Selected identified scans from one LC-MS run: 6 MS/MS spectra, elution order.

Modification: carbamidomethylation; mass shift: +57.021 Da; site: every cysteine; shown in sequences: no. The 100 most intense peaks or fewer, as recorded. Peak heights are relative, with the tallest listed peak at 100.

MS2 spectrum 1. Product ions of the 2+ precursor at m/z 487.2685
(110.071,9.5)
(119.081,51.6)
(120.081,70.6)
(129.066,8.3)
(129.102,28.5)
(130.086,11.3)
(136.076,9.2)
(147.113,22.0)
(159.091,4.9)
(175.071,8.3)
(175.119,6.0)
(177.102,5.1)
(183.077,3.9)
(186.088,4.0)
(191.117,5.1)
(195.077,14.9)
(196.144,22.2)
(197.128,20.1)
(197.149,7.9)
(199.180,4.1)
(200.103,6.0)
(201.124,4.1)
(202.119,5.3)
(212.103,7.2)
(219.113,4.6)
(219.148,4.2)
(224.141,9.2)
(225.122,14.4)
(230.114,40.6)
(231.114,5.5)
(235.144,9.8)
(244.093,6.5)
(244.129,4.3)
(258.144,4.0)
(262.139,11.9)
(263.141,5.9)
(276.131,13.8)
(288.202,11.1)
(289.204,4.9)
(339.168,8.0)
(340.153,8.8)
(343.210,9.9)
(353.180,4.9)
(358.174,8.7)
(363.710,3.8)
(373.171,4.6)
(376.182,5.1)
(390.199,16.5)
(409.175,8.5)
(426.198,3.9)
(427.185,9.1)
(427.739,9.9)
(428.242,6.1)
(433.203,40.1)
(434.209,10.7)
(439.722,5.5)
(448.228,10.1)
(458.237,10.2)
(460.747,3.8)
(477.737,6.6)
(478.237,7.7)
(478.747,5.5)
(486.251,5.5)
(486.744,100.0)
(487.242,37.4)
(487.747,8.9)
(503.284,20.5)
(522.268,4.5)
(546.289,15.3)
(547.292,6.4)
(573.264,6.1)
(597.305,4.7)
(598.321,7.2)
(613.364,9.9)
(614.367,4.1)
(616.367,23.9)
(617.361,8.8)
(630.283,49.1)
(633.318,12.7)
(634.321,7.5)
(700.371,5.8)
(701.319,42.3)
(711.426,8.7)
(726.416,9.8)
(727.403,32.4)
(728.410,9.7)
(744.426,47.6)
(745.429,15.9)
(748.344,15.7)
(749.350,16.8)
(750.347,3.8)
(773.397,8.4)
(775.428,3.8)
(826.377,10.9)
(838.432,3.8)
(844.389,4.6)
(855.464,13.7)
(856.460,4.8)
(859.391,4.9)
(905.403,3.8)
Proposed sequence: TQQLLNEK
Probability correct: 0.99
Error: -1.6 ppm
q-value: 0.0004
Residues the ladder does not order: T1-Q2, N6-E7
Assignments: y1-H2O at 129.102 | y1-NH3 at 130.086 | y1 at 147.113 | a2 at 202.119 | b2-H2O at 212.103 | b2 at 230.114 | b2 iso1 at 231.114 | y2-H2O at 258.144 | b3 at 358.174 | y6-H2O++ at 363.710 | y3-NH3 at 373.171 | y3 at 390.199 | y7-H2O++ at 427.739 | y7-H2O++ iso1 at 428.242 | y4 at 503.284 | y5 at 616.367 | y6-H2O at 726.416 | y6-NH3 at 727.403 | y6-NH3 iso1 at 728.410 | y6 at 744.426 | y6 iso1 at 745.429 | y7-NH3 at 855.464 | y7-NH3 iso1 at 856.460

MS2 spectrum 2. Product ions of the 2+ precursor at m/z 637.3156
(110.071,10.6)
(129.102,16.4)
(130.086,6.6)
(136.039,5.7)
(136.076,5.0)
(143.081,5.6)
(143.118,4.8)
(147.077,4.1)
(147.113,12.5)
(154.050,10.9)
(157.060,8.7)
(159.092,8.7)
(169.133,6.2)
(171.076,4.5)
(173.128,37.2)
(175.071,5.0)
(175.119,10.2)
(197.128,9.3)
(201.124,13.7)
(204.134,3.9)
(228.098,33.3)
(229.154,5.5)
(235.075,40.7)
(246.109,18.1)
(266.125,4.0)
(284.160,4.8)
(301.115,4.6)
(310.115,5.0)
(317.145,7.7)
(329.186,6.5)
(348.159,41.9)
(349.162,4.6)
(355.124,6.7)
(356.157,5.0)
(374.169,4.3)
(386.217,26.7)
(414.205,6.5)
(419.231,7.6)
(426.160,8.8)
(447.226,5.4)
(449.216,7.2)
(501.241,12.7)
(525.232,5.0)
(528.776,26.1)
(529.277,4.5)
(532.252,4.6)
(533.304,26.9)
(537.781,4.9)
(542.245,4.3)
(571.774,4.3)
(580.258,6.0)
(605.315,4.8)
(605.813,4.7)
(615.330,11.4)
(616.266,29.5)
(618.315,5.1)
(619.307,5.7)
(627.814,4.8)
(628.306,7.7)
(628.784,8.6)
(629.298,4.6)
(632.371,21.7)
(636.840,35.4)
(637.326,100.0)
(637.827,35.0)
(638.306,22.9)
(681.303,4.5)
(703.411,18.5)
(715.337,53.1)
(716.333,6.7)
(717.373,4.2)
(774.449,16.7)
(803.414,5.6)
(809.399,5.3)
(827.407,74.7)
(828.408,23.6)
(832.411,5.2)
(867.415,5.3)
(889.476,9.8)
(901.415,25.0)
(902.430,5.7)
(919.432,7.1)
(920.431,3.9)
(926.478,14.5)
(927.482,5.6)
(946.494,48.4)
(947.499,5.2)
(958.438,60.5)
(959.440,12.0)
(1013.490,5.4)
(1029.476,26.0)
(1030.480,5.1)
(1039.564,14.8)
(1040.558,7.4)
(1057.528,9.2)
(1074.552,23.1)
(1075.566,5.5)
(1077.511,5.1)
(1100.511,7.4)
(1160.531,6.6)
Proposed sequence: SM[Oxidation]LVPDHVMTK
Probability correct: 0.99
Error: -3.1 ppm
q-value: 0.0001
From protein: GTP:AMP phosphotransferase AK3, mitochondrial (AK4, A0A8D3BGC8)
Residues the ladder does not order: S1-M2, P5-D6, H7-T10
Assignments: immonium H at 110.071 | y1-H2O at 129.102 | y1-NH3 at 130.086 | y1 at 147.113 | b2-CH4SO at 171.076 | b2 at 235.075 | b3-CH4SO at 284.160 | b3 at 348.159 | b3 iso1 at 349.162 | y7++ at 414.205 | a4 at 419.231 | b4 at 447.226 | internal-VPDH at 449.216 | internal-PDHVM at 580.258 | prec-CH4SO++ at 605.315 | prec-CH4SO++ iso1 at 605.813 | y5 at 615.330 | prec-H2O++ at 628.306 | internal-PDHVMT at 681.303 | y7-H2O at 809.399 | y7 at 827.407 | y7 iso1 at 828.408 | y8 at 926.478 | y8 iso1 at 927.482 | y9 at 1039.564

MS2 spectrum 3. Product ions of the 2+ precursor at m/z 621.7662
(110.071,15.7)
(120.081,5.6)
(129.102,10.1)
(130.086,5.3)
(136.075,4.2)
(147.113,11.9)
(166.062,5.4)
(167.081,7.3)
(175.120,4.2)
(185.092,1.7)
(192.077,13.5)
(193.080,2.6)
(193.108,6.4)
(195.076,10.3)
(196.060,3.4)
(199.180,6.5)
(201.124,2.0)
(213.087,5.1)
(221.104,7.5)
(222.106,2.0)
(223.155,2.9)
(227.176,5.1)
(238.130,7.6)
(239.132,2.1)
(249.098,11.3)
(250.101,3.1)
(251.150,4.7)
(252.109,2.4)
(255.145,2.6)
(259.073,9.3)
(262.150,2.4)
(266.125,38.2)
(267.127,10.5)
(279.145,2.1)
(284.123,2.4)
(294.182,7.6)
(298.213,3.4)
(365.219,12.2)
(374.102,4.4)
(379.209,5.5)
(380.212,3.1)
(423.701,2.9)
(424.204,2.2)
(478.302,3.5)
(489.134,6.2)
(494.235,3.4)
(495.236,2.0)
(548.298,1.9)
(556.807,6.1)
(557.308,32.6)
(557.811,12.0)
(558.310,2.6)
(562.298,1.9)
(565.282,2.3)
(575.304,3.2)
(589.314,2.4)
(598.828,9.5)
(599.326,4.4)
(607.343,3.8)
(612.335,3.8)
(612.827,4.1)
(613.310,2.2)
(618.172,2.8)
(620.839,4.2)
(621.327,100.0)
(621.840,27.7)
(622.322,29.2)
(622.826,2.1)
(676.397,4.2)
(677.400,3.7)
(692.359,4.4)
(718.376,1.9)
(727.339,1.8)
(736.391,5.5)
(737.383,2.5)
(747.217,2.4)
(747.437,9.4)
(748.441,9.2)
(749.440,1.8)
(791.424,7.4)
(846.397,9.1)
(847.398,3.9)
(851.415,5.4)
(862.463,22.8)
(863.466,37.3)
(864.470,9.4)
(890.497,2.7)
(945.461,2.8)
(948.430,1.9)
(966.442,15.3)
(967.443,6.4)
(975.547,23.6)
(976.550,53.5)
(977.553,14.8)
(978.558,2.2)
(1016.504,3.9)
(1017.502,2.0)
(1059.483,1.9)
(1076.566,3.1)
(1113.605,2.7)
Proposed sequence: EM[Oxidation]DDEEIAFK
Probability correct: 0.99
Error: +4.6 ppm
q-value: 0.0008
From protein: Putative translation machinery-associated protein 7-like (SMAX5B_001090, A0A2U9BE35)
Residues the ladder does not order: E1-M2
Assignments: immonium F at 120.081 | y1-H2O at 129.102 | y1-NH3 at 130.086 | y1 at 147.113 | b2-CH4SO at 213.087 | b2-H2O at 259.073 | y2 at 294.182 | y3 at 365.219 | b3-H2O at 374.102 | y4 at 478.302 | b4-H2O at 489.134 | y5 at 607.343 | b5-H2O at 618.172 | y6-H2O at 718.376 | y6 at 736.391 | b6-H2O at 747.217 | y7 at 851.415 | y8-H2O at 948.430 | y8 at 966.442 | y8 iso1 at 967.443

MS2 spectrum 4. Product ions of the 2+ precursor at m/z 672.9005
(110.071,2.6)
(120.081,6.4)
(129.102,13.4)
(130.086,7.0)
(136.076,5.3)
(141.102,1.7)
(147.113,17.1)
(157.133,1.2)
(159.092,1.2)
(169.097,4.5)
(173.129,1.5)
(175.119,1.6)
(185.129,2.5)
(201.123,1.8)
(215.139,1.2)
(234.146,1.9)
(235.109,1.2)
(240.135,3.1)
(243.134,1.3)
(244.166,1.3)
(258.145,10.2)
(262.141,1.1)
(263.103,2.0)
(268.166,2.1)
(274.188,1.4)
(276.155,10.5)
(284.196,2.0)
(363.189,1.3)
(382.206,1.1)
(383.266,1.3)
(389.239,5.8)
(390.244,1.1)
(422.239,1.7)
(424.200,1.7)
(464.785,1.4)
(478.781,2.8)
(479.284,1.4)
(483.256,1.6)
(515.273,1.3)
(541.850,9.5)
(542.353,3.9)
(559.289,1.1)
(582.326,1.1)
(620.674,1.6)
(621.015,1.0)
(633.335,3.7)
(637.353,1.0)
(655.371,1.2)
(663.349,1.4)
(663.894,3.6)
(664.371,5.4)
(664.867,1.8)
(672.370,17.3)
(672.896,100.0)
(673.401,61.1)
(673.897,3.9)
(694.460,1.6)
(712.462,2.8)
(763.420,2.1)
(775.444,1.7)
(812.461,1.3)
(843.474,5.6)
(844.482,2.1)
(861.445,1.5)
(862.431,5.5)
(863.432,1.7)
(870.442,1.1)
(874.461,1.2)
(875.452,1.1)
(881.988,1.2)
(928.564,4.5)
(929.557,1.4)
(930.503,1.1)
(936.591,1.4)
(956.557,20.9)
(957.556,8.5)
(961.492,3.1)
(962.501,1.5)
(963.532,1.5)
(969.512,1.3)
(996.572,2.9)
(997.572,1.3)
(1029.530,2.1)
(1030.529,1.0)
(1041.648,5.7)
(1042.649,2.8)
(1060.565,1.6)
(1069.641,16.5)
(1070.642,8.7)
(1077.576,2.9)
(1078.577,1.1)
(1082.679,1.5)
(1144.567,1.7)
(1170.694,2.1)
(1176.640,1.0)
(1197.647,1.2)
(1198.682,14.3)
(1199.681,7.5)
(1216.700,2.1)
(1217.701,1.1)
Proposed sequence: FDTLRPLIIEK
Probability correct: 0.99
Error: +3.8 ppm
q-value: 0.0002
Residues the ladder does not order: F1-D2, T3-R5, P6-L7
Assignments: immonium F at 120.081 | y1-H2O at 129.102 | y1-NH3 at 130.086 | y1 at 147.113 | internal-TL at 215.139 | a2 at 235.109 | internal-IE at 243.134 | y2-H2O at 258.145 | b2 at 263.103 | y2 at 276.155 | y3 at 389.239 | y3 iso1 at 390.244 | b7++ at 422.239 | b8++ at 478.781 | b8++ iso1 at 479.284 | y9++ at 541.850 | y9++ iso1 at 542.353 | b5 at 633.335 | prec-H2O++ at 663.894 | prec++ at 672.896 | prec++ iso1 at 673.401 | prec++ iso2 at 673.897 | y6 at 712.462 | b7 at 843.474 | b7 iso1 at 844.482 | a8 at 928.564 | b8 at 956.557 | b8 iso1 at 957.556 | a9 at 1041.648 | a9 iso1 at 1042.649 | b9 at 1069.641 | b9 iso1 at 1070.642 | a10 at 1170.694 | b10 at 1198.682 | b10 iso1 at 1199.681

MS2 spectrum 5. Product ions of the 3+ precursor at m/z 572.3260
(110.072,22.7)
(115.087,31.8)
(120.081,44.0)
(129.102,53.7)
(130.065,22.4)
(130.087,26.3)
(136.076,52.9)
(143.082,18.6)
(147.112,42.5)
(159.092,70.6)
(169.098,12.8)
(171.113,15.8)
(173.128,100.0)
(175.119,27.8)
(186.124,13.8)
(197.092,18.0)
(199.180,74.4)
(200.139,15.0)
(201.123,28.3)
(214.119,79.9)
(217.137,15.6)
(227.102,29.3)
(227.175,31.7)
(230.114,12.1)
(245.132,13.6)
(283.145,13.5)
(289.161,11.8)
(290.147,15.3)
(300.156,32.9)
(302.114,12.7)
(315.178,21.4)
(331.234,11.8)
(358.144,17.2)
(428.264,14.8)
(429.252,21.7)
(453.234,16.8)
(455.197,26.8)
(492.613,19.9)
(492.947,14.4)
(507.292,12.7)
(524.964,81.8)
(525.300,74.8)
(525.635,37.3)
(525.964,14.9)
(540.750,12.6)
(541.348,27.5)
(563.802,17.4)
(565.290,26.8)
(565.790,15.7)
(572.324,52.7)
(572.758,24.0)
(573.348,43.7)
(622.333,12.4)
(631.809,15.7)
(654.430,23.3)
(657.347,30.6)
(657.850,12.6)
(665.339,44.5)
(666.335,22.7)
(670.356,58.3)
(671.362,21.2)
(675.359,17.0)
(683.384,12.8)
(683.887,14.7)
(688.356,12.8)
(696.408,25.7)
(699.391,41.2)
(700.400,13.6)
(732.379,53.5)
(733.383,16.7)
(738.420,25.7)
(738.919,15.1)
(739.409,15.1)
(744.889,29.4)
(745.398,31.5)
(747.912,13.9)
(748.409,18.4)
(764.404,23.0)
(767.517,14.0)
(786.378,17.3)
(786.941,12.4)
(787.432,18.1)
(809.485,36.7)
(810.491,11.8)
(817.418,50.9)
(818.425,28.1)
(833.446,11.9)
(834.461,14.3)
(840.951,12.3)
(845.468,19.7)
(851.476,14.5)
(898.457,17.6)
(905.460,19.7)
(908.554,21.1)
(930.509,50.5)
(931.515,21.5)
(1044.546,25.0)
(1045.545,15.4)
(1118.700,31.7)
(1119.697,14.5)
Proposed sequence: AAPPEMPIVIDHIALK
Probability correct: 0.90
Error: +4.3 ppm
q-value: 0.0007
From protein: Lon protease homolog 2, peroxisomal (LONP2, A0A8D3D594)
Residues the ladder does not order: P4-M6, P7-I8, D11-I13, A14-L15
Assignments: immonium H at 110.072 | a2 at 115.087 | y1-H2O at 129.102 | y1-NH3 at 130.087 | b2 at 143.082 | y1 at 147.112 | y3 at 331.234 | y13+++ at 492.613 | y13+++ iso1 at 492.947 | y14+++ at 524.964 | y14+++ iso1 at 525.300 | y14+++ iso2 at 525.635 | y14+++ iso3 at 525.964 | prec+++ at 572.324 | y6 at 696.408 | y13++ at 738.420 | y13++ iso1 at 738.919 | y14++ at 786.941 | y7 at 809.485 | y7 iso1 at 810.491 | y8 at 908.554 | y10 at 1118.700 | y10 iso1 at 1119.697
Apparently also in the isolation window: VNLFYNFVK [z=2] - b2 at 214.119 | y4 at 507.292 | y5 at 670.356 | y6 at 817.418 | y7 at 930.509 | y8 at 1044.546

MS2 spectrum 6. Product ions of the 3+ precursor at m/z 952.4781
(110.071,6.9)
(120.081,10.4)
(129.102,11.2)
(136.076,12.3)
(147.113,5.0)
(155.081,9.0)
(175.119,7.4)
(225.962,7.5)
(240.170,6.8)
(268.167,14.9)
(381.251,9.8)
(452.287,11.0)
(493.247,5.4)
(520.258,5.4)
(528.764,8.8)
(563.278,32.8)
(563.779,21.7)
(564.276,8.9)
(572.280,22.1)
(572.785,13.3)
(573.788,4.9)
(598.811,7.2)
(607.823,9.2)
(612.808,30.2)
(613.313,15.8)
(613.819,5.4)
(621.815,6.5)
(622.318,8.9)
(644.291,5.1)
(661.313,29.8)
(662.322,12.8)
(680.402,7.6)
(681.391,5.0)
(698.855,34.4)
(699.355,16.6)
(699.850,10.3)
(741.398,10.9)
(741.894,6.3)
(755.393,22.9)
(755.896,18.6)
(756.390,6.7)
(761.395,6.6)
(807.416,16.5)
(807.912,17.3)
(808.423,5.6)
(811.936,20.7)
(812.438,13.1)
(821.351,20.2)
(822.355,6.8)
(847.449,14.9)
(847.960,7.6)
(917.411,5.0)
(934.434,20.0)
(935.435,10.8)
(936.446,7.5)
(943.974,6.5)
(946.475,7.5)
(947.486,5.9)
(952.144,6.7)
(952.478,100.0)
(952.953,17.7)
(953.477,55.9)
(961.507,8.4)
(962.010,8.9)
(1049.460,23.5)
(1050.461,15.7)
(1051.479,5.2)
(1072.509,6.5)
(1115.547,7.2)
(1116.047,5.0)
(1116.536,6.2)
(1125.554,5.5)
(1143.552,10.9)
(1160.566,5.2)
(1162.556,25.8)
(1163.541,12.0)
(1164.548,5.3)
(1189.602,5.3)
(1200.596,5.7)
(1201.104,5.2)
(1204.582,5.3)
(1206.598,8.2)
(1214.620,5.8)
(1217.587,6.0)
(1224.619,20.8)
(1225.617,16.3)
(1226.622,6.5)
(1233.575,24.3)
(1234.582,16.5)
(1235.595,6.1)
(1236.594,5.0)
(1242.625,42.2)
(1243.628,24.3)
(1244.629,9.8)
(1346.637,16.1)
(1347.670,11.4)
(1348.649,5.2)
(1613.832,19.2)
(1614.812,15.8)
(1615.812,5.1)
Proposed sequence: [Gln->pyro-Glu]-QVATHAGLHSASVPGILALDLCPSDTNK
Probability correct: 0.90
Error: -5.6 ppm
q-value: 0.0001
Residues the ladder does not order: Q1-H5, A6-L8, H9-S10, P14-G15, P23-N27
Assignments: immonium H at 110.071 | y1-H2O at 129.102 | y1 at 147.113 | internal-PG at 155.081 | internal-PGI at 268.167 | internal-PGIL at 381.251 | internal-PGILA at 452.287 | b10++ at 493.247 | b5 at 520.258 | b11++ at 528.764 | b12-H2O++ at 563.278 | b12-H2O++ iso1 at 563.779 | b12-H2O++ iso2 at 564.276 | b12++ at 572.280 | b12++ iso1 at 572.785 | b13-H2O++ at 612.808 | b13-H2O++ iso1 at 613.313 | b13-H2O++ iso2 at 613.819 | b13++ at 621.815 | b13++ iso1 at 622.318 | y6-NH3 at 644.291 | y6 at 661.313 | y6 iso1 at 662.322 | b15++ at 698.855 | b15++ iso1 at 699.355 | b16++ at 755.393 | b16++ iso1 at 755.896 | b8 at 761.395 | y15++ at 807.416 | y15++ iso1 at 807.912 | b17++ at 811.936 | b17++ iso1 at 812.438 | y7 at 821.351 | y7 iso1 at 822.355 | b18++ at 847.449 | y8-NH3 at 917.411 | y8 at 934.434 | y8 iso1 at 935.435 | y8 iso2 at 936.446 | prec-H2O+++ at 946.475 | prec+++ at 952.478 | b20++ at 961.507 | b20++ iso1 at 962.010 | y9 at 1049.460 | y9 iso1 at 1050.461 | b12-H2O at 1125.554 | b12 at 1143.552 | y10 at 1162.556 | a13 at 1214.620 | b13-H2O at 1224.619 | b13-H2O iso1 at 1225.617 | b13-H2O iso2 at 1226.622 | y11 at 1233.575 | y11 iso1 at 1234.582 | y11 iso2 at 1235.595 | y11 iso3 at 1236.594 | b13 at 1242.625 | b13 iso1 at 1243.628 | b13 iso2 at 1244.629 | y15 at 1613.832

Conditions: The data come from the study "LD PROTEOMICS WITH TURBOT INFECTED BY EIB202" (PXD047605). The sample was sourced from Scophthalmus maximus. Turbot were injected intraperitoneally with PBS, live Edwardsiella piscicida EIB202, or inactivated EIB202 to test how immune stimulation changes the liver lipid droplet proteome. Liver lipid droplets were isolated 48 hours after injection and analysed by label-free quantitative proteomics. Conditions of this sample: material: liver lipid droplets; time: 48 hours post-injection; treatment: PBS injection (control). The protein sample was treated with trypsin for digestion. The spectra come from Q Exactive HF, and fragmentation was by HCD.